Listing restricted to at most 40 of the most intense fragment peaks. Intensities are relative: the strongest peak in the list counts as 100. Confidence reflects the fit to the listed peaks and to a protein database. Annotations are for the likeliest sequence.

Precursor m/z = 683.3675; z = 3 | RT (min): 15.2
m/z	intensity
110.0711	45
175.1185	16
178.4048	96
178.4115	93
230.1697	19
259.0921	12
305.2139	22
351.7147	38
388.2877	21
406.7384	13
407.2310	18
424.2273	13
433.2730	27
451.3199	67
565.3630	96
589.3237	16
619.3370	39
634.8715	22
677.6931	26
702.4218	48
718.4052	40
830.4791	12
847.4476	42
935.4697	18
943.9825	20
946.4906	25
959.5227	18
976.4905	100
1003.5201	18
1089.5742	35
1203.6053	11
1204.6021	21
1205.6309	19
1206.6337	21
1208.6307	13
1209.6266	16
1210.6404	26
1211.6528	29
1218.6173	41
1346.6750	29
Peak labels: 110.0711 is imm. H | 259.0921 is int. EE | 305.2139 is whole tag | 351.7147 is y3^2 | 407.2310 is y4-NH3^2 | 433.2730 is b1 | 451.3199 is y1 | 565.3630 is y2 | 619.3370 is b3 | 677.6931 is precursor-NH3^3 | 702.4218 is y3 | 718.4052 is b4 | 830.4791 is y4 | 847.4476 is b5 | 959.5227 is y5 | 976.4905 is b6 | 1089.5742 is b7 | 1218.6173 is b8 | 1346.6750 is b9
Possible identities:
  (tmtpro)-QGEVEEIEQHNK(tmtpro), probability 99%
Modified residues: a TMTpro tag on the N-terminus and a TMTpro tag on K12
Chemical formula: C75[13C]14H144N20[15N]4O30
Monoisotopic mass: 2047.0831 Da
Precursor error: -1.2 ppm
Intensity explained: 58%
Backbone bonds with an ion: 10 of 11
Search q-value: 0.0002
Protein: Calcium-binding and coiled-coil domain-containing protein 2 (CALCOCO2, Q13137)
Cleavage: one end was not made by the enzyme
Order taken from the database: G2-E3

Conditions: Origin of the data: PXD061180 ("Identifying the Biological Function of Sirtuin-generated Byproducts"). Sample origin: Homo sapiens. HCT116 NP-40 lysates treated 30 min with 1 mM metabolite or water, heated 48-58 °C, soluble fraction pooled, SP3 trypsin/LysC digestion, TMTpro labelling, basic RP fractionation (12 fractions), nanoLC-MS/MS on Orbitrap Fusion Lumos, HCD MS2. Sample conditions: strain: HCT116; material: cell lysate; extract: soluble fraction after 48-58 °C heat gradient; multiplexed treatments: water control, O-acetyl-ADP-ribose, ADP-ribose, nicotinamide, NAD, AMP (1 mM each). Protease for the digest: trypsin. Precursors were fragmented using HCD; instrument: Orbitrap Fusion Lumos.